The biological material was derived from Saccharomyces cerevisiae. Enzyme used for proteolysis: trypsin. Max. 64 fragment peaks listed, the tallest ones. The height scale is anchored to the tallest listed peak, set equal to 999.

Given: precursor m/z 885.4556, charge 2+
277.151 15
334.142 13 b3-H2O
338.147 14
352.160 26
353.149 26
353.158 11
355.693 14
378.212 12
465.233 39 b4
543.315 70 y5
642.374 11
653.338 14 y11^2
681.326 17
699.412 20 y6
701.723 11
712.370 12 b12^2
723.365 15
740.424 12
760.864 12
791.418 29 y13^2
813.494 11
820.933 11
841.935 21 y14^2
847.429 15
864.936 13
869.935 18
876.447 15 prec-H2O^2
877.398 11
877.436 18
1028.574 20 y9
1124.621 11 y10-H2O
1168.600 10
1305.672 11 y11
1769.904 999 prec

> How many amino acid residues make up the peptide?
Peptide length = 15 residues.

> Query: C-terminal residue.
K = lysine.

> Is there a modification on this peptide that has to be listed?
No, none.

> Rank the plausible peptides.
STYLYNTDLRPVEAK
Confidence: very high, 99%